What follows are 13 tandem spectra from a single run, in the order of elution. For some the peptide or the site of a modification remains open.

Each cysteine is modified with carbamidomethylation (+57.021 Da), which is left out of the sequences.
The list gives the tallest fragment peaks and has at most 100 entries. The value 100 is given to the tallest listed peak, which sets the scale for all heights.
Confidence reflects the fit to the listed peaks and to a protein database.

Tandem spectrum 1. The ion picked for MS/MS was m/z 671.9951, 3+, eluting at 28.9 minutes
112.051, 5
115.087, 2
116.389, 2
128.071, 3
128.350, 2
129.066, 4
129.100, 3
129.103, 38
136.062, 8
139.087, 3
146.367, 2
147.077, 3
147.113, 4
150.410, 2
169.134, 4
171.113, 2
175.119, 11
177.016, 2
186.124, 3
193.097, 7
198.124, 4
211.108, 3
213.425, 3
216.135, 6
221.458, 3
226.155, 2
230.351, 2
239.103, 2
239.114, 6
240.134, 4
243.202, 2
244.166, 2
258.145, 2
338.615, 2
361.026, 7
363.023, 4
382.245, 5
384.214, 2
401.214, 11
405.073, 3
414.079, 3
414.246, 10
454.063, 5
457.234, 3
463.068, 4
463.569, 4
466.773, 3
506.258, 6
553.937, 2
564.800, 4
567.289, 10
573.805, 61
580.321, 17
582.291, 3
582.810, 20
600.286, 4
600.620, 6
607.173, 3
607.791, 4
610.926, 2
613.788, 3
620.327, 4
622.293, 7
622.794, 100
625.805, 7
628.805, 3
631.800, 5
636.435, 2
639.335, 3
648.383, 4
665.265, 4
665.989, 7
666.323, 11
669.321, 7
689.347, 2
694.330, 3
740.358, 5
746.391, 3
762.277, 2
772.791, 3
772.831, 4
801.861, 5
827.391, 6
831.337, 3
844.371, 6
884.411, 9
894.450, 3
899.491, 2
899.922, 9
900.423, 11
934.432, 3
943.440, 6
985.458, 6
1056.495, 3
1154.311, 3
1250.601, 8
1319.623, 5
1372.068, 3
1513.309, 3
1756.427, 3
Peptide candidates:
* KSPVGKS(ph)PPATGSAYGSSQK (prob. 99%)
Formula: C83H137N24O32P
Share of listed intensity explained: 30%
Observed mass: 2012.963 Da
What each peak is:
129.103: y_1-H2O
900.423: y_18^2 M+1
666.323: prec-NH3^3
884.411: y_9
899.922: y_18^2
1250.601: y_13
665.989: prec-H2O^3
625.805: y_13^2
669.321: y_6
506.258: y_5
216.135: b_2
943.440: y_19^2
600.620: y_18^3 M+1
985.458: y_10
827.391: y_8
1319.623: y_14-H3PO4
382.245: int(PVGK)
740.358: y_7
801.861: y_16^2
147.113: y_1
600.286: y_18^3
198.124: b_2-H2O
628.805: b_13-H2O^2
1056.495: y_11
894.450: y_19-H3PO4^2
639.335: prec-H3PO4^3
934.432: b_19^2
258.145: y_2-NH3

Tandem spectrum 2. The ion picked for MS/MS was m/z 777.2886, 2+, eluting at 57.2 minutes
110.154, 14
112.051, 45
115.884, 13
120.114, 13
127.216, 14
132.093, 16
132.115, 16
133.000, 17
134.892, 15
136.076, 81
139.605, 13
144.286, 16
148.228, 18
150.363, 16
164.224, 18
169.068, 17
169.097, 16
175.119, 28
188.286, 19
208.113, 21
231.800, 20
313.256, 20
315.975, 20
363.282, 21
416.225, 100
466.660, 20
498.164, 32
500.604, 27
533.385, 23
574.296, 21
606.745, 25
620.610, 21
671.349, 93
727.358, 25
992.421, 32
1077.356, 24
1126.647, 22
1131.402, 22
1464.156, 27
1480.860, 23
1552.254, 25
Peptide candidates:
* SGYSS(ph)PGS(ph)PGTPGSR (prob. 55%)
* SGYS(ph)SPGS(ph)PGTPGSR (prob. 25%)
* S(ph)GYSSPGS(ph)PGTPGSR (prob. 5%)
Observed mass: 1552.563 Da
What each peak is, assuming the first:
416.225: y_4
671.349: y_7
136.076: immonium Y
992.421: y_10
175.119: y_1
574.296: y_6

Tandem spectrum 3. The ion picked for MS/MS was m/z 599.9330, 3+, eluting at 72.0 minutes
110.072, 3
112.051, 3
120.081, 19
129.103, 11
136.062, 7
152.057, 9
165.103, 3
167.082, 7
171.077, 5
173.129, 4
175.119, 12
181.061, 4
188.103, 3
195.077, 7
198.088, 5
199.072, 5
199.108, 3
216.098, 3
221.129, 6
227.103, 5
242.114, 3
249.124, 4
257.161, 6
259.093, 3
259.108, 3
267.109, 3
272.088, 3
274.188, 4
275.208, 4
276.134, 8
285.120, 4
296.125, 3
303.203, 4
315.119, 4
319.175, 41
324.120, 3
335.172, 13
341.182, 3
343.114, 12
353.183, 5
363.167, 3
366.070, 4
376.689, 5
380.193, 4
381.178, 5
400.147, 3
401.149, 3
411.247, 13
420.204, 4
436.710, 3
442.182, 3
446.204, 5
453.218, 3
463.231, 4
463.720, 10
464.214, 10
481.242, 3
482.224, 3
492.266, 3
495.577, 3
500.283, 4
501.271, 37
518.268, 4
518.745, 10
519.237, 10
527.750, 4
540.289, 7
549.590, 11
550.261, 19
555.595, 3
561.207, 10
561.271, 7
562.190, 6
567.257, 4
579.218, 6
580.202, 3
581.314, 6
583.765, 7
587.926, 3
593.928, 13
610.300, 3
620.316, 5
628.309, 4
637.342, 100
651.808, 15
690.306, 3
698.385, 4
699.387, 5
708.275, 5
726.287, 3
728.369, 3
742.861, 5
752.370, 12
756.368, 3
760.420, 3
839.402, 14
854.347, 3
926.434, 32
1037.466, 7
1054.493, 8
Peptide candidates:
* QSS(ph)LTFQSSDPEHVR (prob. 98%)
Formula: C72H113N22O30P
Share of listed intensity explained: 58%
Observed mass: 1796.777 Da
What each peak is:
637.342: y_5
319.175: y_5^2
926.434: y_8
120.081: immonium F
651.808: y_11^2
839.402: y_7
411.247: y_3
593.928: prec-H2O^3
175.119: y_1
752.370: y_6
518.745: y_9-H2O^2
464.214: int(TFQS)
463.720: y_8^2
519.237: y_9-NH3^2
1054.493: y_9
276.134: int(FQ)
540.289: y_4
1037.466: y_9-NH3
579.218: b_5-H2O
257.161: y_2-NH3
221.129: int(TF-CO)
620.316: y_5-NH3
199.072: b_2-NH3
376.689: y_6^2
742.861: y_13-H3PO4^2
198.088: b_2-H2O
227.103: int(PE)
527.750: y_9^2
249.124: int(TF)
274.188: y_2
463.231: int(PEHV)
366.070: b_3-NH3
285.120: b_3-H3PO4
420.204: y_7^2
188.103: a_2
580.202: b_5-NH3
216.098: b_2
363.167: int(FQS)
854.347: b_7-H2O
110.072: immonium H
726.287: b_6-H2O
267.109: int(EH)
199.108: int(PE-CO)

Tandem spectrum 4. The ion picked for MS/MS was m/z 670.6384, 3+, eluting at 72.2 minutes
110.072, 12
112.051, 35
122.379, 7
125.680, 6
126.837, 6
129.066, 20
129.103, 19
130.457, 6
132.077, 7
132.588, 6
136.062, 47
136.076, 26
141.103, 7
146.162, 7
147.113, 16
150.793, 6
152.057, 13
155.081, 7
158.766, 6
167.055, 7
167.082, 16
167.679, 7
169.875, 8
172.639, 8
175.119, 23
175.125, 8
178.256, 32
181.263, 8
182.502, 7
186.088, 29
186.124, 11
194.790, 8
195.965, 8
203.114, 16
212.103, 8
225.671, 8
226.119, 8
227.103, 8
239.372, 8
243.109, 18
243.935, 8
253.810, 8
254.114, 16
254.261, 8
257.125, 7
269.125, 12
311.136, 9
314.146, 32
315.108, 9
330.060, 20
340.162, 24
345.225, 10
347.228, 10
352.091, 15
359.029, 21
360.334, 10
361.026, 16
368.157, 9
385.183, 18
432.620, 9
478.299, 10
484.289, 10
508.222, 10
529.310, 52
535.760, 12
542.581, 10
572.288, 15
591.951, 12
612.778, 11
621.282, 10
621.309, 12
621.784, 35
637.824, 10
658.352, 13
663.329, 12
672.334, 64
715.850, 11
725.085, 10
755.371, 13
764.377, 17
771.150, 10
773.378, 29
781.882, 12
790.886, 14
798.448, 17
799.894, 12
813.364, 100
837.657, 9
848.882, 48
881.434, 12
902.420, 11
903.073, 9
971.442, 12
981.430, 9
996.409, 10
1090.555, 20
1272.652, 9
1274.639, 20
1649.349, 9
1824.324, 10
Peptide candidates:
* AGGQAPSS(ph)PSYENSLHSLK (prob. 98%)
Formula: C82H129N24O33P
Share of listed intensity explained: 37%
Observed mass: 2008.893 Da
What each peak is:
813.364: y_14^2
672.334: y_12-H3PO4^2
848.882: y_15^2
314.146: b_4
186.088: b_3
136.076: immonium Y
1090.555: y_9
129.066: b_2
1274.639: y_11
129.103: y_1-H2O
385.183: b_5
243.109: int(GGQ)
798.448: y_7
764.377: y_14-H3PO4^2
147.113: y_1
352.091: int(PSS(ph))
110.072: immonium H
799.894: y_15-H3PO4^2
715.850: y_13-H3PO4^2
637.824: y_11^2
484.289: y_4
347.228: y_3
368.157: b_5-NH3
257.125: int(GQA)

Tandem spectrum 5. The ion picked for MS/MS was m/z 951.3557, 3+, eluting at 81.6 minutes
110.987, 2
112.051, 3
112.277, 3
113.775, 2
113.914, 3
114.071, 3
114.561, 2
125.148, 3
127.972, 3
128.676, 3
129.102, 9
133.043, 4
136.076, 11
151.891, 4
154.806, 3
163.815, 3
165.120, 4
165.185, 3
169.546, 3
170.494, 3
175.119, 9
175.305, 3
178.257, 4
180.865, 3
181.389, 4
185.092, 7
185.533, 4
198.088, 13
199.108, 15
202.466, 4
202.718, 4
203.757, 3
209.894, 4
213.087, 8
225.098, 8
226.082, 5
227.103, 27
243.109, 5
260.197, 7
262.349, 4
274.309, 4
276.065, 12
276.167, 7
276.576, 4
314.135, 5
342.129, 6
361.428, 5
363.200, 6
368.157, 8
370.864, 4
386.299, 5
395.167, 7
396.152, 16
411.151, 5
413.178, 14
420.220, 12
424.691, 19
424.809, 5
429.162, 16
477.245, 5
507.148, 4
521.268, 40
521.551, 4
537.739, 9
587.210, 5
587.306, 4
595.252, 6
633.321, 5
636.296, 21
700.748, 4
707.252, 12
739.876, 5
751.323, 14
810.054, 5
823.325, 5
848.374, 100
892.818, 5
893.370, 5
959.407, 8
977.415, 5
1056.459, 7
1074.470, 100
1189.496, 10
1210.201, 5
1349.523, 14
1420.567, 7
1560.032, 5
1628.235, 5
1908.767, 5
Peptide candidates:
* QNST(ph)PESDYDNTACDPEPDDTGSTR (prob. 50%)
* QNS(ph)TPESDYDNTACDPEPDDTGSTR (prob. 40%)
Observed mass: 2851.045 Da
What each peak is, assuming the first:
848.374: y_8
1074.470: y_10
521.268: y_5
227.103: int(PE)
636.296: y_6
424.691: y_8^2
429.162: int(PESD)
199.108: int(PE-CO)
1349.523: y_12
413.178: b_4-H3PO4
751.323: y_7
276.065: int(CD)
707.252: int(PESDYD)
420.220: y_4
136.076: immonium Y
1189.496: y_11
175.119: y_1
537.739: y_10^2
225.098: b_2-H2O
213.087: int(DP)
959.407: y_9-H2O
1420.567: y_13
1056.459: y_10-H2O
276.167: y_2
185.092: int(DP-CO)
595.252: y_11^2
363.200: y_3
342.129: int(DPE)
977.415: y_9
226.082: b_2-NH3
243.109: b_2
314.135: int(PES)
133.043: immonium C(cam)

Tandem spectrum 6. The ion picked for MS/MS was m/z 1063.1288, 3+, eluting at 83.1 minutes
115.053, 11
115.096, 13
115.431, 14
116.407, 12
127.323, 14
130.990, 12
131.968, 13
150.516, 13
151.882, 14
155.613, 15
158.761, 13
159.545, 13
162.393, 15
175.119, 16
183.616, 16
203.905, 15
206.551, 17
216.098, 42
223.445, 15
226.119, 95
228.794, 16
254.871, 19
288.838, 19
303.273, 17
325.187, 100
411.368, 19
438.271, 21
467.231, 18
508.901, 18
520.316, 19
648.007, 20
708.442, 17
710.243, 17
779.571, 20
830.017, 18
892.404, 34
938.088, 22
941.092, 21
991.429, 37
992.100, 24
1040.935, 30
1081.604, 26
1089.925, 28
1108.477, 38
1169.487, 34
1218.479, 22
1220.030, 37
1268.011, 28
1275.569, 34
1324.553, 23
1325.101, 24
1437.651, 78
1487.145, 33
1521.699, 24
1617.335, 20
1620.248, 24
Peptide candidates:
* SQPQVLVEQSQSASGRDS(ph)DTDVEEESSGR (prob. 25%)
* SQPQVLVEQSQS(ph)ASGRDSDTDVEEESSGR (prob. 25%)
* SQPQVLVEQSQSAS(ph)GRDSDTDVEEESSGR (prob. 20%)
* SQPQVLVEQS(ph)QSASGRDSDTDVEEESSGR (prob. 15%)
Observed mass: 3186.365 Da
What each peak is, assuming the first:
325.187: int(PQV)
1437.651: y_27-H3PO4^2
216.098: b_2
1108.477: y_10
991.429: y_27^3
892.404: y_8
1169.487: y_22-H3PO4^2
1275.569: y_24-H3PO4^2
1040.935: y_20-H3PO4^2
1089.925: y_20^2
1268.011: y_23^2
1325.101: y_25-H3PO4^2
1324.553: y_24^2
1218.479: y_22^2
438.271: int(PQVL)
175.119: y_1

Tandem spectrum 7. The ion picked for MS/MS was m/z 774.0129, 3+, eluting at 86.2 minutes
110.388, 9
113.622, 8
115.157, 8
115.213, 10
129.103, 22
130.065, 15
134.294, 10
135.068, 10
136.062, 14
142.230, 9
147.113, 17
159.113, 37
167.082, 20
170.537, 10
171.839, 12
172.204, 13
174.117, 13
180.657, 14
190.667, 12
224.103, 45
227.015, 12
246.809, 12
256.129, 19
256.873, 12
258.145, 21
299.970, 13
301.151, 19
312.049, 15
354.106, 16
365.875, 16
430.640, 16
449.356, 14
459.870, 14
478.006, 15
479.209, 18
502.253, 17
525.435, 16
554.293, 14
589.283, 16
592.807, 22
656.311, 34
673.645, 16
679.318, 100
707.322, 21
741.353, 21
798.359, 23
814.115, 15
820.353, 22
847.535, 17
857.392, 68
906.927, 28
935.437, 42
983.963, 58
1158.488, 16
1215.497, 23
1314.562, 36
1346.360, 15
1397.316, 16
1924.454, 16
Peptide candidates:
* SVS(ph)PGVTQAVVEEHCASPEEK (prob. 55%)
* S(ph)VSPGVTQAVVEEHCASPEEK (prob. 45%)
Observed mass: 2319.017 Da
What each peak is, assuming the first:
857.392: y_15^2
983.963: y_18^2
935.437: y_17^2
159.113: a_2
1314.562: y_11
656.311: y_18^3
906.927: y_16^2
798.359: y_14-NH3^2
1215.497: y_10
820.353: y_7
129.103: y_1-H2O
707.322: y_12^2
258.145: y_2-H2O
741.353: prec-H3PO4^3
301.151: int(TQA)
256.129: b_3-H3PO4
479.209: y_8^2
147.113: y_1
502.253: y_4
354.106: b_3
589.283: y_5
554.293: int(PGVTQA)

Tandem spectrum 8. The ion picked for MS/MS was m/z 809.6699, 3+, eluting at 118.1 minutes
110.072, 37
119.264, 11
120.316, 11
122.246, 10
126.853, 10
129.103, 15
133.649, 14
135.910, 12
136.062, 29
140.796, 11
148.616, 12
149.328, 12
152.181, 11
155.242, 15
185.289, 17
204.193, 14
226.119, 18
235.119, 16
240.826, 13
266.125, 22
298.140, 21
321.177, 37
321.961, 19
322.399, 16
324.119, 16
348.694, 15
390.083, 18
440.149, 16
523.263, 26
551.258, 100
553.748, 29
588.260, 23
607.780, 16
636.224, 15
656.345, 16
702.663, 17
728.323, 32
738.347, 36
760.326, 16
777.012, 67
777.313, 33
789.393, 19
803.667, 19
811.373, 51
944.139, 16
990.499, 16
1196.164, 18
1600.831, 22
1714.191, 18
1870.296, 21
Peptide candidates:
* HQDGLPYIDDS(ph)PSSS(ph)PHLSSK (prob. 65%)
* HQDGLPYIDDS(ph)PSS(ph)SPHLSSK (prob. 10%)
* HQDGLPYIDDS(ph)PS(ph)SSPHLSSK (prob. 10%)
Observed mass: 2425.988 Da
What each peak is, assuming the first:
551.258: b_5
777.012: prec-H3PO4^3
811.373: b_7
110.072: immonium H
321.177: y_3
553.748: y_10^2
523.263: a_5
588.260: y_11-H3PO4^2
266.125: b_2
803.667: prec-H2O^3
129.103: y_1-H2O

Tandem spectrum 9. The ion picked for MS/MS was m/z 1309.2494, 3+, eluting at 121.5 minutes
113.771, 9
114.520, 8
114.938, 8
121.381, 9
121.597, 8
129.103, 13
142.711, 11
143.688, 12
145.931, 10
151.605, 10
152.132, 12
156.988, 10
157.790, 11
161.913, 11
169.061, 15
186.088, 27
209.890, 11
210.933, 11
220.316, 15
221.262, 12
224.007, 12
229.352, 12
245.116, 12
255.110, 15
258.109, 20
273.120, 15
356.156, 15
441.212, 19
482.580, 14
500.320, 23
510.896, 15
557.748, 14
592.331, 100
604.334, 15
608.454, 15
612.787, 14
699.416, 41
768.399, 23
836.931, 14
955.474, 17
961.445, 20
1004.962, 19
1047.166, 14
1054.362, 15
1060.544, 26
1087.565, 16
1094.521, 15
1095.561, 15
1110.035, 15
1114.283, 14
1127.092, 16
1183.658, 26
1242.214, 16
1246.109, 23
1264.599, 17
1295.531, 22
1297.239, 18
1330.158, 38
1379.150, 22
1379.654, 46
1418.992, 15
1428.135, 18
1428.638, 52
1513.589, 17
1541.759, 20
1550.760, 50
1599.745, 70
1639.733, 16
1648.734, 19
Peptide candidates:
* ANSTQEPSQQPASSGAS(ph)PLSASEGPES(ph)PGSSRPSVAGLR (prob. 35%)
* ANSTQEPSQQPAS(ph)SGASPLSASEGPES(ph)PGSSRPSVAGLR (prob. 10%)
* ANSTQEPSQQPASS(ph)GASPLSASEGPES(ph)PGSSRPSVAGLR (prob. 10%)
Observed mass: 3924.726 Da
What each peak is, assuming the first:
592.331: y_12^2
1428.638: y_29^2 M+1
1379.654: y_29-H3PO4^2 M+1
699.416: y_7
186.088: b_2
1183.658: y_12
1060.544: y_22-H3PO4^2
768.399: y_16-H3PO4^2
1379.150: y_29-H3PO4^2
441.212: int(PSQQ)
1428.135: y_29^2
955.474: y_20-H3PO4^2
1639.733: y_33-NH3^2
273.120: b_3
356.156: b_4-H2O
169.061: b_2-NH3
255.110: b_3-H2O

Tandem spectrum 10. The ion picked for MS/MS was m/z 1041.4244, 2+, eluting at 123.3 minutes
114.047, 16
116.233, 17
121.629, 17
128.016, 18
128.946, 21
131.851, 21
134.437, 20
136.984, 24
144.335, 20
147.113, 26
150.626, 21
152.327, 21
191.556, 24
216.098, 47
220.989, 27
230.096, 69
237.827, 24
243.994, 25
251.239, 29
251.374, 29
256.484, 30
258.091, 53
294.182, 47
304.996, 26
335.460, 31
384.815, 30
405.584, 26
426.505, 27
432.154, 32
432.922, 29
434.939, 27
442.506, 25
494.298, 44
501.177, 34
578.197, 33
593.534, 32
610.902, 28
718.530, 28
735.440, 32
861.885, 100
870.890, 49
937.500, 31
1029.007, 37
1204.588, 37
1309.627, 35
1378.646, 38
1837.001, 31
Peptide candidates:
* NEPCSSSS(ph)SESDLQTVFK (prob. 35%)
* NEPCSSSSS(ph)ESDLQTVFK (prob. 35%)
* NEPCSSS(ph)SSESDLQTVFK (prob. 10%)
Observed mass: 2080.834 Da
What each peak is, assuming the first:
870.890: y_16-H3PO4^2
294.182: y_2
216.098: a_2
494.298: y_4
1309.627: y_12-H3PO4
501.177: b_4
432.154: int(PCSS)
735.440: y_6
937.500: y_8
147.113: y_1

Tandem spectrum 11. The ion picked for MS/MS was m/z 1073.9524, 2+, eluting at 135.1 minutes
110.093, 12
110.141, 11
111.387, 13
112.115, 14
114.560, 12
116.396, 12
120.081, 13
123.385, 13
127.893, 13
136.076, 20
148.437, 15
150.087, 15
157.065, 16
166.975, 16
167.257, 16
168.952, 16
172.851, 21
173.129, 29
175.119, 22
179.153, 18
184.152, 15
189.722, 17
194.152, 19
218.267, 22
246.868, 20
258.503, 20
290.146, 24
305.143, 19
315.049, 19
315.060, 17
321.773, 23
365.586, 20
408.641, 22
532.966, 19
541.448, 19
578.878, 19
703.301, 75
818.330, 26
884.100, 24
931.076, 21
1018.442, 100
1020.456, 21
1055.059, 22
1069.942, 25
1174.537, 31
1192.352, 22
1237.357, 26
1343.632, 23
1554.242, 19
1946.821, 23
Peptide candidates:
* TVSQQS(ph)FDGVSLDSGGPDDR (prob. 45%)
* T(ph)VSQQSFDGVSLDSGGPDDR (prob. 20%)
* TVS(ph)QQSFDGVSLDSGGPDDR (prob. 20%)
Observed mass: 2145.890 Da
What each peak is, assuming the first:
1018.442: y_10
703.301: y_7
1174.537: y_12
173.129: a_2
818.330: y_8
290.146: y_2
175.119: y_1
120.081: immonium F

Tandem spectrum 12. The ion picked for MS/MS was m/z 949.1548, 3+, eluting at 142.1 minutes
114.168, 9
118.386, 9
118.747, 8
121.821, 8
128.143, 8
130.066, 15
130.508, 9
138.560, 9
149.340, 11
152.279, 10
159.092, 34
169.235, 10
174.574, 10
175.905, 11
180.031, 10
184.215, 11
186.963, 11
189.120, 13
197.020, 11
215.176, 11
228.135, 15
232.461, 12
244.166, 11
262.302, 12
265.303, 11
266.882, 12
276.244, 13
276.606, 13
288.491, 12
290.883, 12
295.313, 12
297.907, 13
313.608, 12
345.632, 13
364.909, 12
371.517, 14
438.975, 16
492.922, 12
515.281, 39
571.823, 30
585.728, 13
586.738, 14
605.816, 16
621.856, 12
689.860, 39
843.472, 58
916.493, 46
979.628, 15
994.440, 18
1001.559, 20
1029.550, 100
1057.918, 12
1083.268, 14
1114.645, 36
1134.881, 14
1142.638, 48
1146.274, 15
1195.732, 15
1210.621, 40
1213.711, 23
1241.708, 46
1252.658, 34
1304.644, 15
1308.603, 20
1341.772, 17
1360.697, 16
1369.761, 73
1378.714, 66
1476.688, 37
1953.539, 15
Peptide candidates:
* LIRPEYAWIVQPASGAVSDRPGAS(ph)PK (prob. 75%)
* LIRPEYAWIVQPASGAVS(ph)DRPGASPK (prob. 15%)
Observed mass: 2844.443 Da
What each peak is, assuming the first:
1029.550: b_8
1369.761: b_11
1378.714: y_15-H3PO4
843.472: b_7
1142.638: b_9
916.493: prec-H3PO4^3
1241.708: b_10
1210.621: y_13-H3PO4
689.860: y_15-H3PO4^2
515.281: b_8^2
1476.688: y_15
1114.645: a_9
1252.658: b_24-H3PO4^2
159.092: immonium W
571.823: b_9^2
1213.711: a_10
1001.559: a_8
1308.603: y_13
994.440: y_9
1341.772: a_11
605.816: y_13-H3PO4^2
228.135: int(VQ)
244.166: y_2

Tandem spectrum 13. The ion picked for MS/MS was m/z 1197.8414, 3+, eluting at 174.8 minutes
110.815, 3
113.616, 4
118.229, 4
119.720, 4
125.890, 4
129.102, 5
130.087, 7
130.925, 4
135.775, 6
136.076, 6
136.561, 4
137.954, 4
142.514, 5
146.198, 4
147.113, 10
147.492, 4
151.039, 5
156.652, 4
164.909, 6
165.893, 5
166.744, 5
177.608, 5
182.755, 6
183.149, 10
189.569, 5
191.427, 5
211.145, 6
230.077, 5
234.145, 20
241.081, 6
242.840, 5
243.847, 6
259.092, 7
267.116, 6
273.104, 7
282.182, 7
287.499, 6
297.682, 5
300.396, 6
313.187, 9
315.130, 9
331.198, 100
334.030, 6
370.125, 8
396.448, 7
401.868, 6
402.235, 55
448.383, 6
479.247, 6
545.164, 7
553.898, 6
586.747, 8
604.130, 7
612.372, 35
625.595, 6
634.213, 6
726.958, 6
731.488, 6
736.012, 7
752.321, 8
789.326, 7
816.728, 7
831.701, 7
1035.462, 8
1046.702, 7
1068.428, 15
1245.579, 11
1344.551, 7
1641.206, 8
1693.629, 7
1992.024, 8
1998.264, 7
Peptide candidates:
* YMAENPTAGVVQEEEEDNLEYDS(ph)DGNPIAPSK (prob. 60%)
Observed mass: 3590.502 Da
What each peak is:
331.198: y_3
402.235: y_4
612.372: y_6
234.145: y_2
1245.579: y_12-H3PO4
147.113: y_1
183.149: int(PI-CO)
315.130: int(AEN)
313.187: y_3-H2O
259.092: int(EE)
789.326: b_7-H2O
130.087: y_1-NH3
282.182: int(PIA)
241.081: int(EE-H2O)
267.116: a_2
211.145: int(PI)
136.076: immonium Y
297.682: y_6-H2O^2
230.077: int(DN)
129.102: y_1-H2O

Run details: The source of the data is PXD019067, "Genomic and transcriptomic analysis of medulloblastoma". Sample source (organism): Mus musculus. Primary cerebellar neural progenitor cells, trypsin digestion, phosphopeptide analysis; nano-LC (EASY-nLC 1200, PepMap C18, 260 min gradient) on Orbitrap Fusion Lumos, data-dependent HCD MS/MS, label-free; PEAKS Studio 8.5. Sample details: material: cerebellar neural progenitor cells (primary culture); extract: phosphopeptides. The peptides result from digestion with trypsin.